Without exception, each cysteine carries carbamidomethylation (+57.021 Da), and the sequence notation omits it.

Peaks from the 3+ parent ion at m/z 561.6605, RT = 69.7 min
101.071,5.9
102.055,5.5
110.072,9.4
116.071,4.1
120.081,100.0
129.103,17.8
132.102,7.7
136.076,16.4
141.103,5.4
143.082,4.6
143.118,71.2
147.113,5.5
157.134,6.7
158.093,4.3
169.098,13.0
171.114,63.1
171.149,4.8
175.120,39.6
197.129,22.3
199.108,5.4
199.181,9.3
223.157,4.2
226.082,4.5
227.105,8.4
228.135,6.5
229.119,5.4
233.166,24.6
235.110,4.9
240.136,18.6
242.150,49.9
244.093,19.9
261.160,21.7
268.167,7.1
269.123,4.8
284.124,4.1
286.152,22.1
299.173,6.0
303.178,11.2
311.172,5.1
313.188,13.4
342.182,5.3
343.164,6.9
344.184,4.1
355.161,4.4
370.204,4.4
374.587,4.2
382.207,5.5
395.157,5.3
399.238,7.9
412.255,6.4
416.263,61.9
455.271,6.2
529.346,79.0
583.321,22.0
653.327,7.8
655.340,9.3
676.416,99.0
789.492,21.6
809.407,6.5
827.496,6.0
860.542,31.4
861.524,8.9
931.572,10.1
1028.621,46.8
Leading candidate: GLAAVQDPAALFIIQR, confident
Calculated monoisotopic mass: 1681.9515 Da
Precursor error: +4.8 ppm
Backbone bonds with an ion: 13 of 15
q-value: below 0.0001
Observed mass: 1681.960 Da
Residues the ladder does not order: G1-L2, Q6-D7
Matched peaks: 120.081 [imm. F], 676.416 [y5], 529.346 [y4], 143.118 [a2], 171.114 [b2], 416.263 [y3], 242.150 [b3], 1028.621 [y9], 175.120 [y1], 860.542 [y7], 233.166 [int LF-CO], 286.152 [y2-NH3], 261.160 [int LF], 789.492 [y6], 244.093 [int QD], 240.136 [int PAA], 313.188 [b4], 169.098 [int PA], 303.178 [y2], 931.572 [y8], 655.340 [b7], 399.238 [y3-NH3], 343.164 [int VQD], 228.135 [int VQ], 412.255 [b5], 299.173 [int AVQ], 101.071 [imm. Q], 141.103 [int PA-CO], 143.082 [int AA], 355.161 [int DPAA], 158.093 [y1-NH3], 284.124 [int DPA]

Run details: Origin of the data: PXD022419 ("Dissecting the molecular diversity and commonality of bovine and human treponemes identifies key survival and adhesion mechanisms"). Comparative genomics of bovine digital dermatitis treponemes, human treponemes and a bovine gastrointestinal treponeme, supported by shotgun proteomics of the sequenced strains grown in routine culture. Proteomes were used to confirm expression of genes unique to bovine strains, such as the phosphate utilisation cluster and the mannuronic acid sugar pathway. The sample: material: cell pellet. Protein cleavage by trypsin. What were the spectra measured on? Q Exactive.